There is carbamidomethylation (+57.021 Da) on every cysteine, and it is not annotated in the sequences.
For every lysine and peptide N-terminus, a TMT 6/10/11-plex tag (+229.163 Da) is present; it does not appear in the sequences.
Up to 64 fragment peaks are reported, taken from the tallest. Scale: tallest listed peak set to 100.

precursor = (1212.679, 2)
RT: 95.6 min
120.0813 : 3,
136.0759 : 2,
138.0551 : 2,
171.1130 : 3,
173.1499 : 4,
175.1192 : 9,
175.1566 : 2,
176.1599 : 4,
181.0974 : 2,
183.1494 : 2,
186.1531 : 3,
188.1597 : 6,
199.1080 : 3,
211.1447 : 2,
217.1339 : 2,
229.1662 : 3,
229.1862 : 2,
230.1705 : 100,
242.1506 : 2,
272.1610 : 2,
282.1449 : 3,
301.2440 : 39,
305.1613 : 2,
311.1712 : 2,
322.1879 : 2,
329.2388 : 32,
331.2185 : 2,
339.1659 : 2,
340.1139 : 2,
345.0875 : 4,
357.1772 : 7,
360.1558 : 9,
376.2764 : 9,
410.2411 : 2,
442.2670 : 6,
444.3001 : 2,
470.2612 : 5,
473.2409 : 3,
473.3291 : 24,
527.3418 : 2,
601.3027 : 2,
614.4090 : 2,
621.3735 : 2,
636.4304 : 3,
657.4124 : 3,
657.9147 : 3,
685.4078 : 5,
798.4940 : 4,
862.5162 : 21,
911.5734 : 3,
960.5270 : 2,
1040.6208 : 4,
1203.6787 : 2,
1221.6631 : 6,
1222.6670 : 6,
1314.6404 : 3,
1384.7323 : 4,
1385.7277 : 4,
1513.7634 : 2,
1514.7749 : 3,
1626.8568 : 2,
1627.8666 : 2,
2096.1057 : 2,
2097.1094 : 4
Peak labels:
* 175.1192 = y1 +R
* 322.1879 = y2 +F
* 621.3735 = y5 +SVI
* 862.5162 = y7 +LQ
* 1221.6631 = y10 +PFD
* 1384.7323 = y11 +Y
* 1513.7634 = y12 +E
* 1626.8568 = y13 +I
* 2096.1057 = y18
* 329.2388 = b1 +V
* 527.3418 = b3 +PT
* 685.4078 = b5 +TG
* 798.4940 = b6 +I
* 911.5734 = b7 +I
* 1040.6208 = b8 +E
* 1203.6787 = b9 +Y
* 305.1613 = y2-NH3
* 301.2440 = a1
* 657.4124 = a5
* 272.1610 = internal TGI
* 357.1772 = internal DLQ
* 360.1558 = internal PFD
* 470.2612 = internal PTTGI
* 473.2409 = internal PFDL
* 601.3027 = internal PFDLQ
* 120.0813 = immonium F
* 136.0759 = immonium Y
* 230.1705 = cleaved tag
* 1222.6670 = y10+i
* 1385.7277 = y11+i
* 1514.7749 = y12+i
* 1627.8666 = y13+i
* 2097.1094 = y18+i
Best match: VPTTGIIEYPFDLQSVIFR, probability 99%
Modified residues: only the fixed ones
Chemical formula: C112[13C]4H179N24[15N]O31
Calculated mass: 2423.3303 Da
Intensity explained: 73%
Bond coverage: 11 of 18
Organism: Mus musculus
Measured neutral mass: 2423.343 Da
Order not shown by the fragments: P2-T3, T4-G5, P10-D12, L13-Q14, S15-I17

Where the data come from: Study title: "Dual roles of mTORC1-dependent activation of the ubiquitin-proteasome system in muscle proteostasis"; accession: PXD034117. Sample source (organism): Mus musculus. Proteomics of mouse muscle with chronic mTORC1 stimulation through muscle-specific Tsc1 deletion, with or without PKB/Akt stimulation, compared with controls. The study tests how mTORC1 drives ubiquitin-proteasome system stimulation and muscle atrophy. Sample conditions: material: skeletal muscle. Cleaved with trypsin. Run on Q Exactive HF.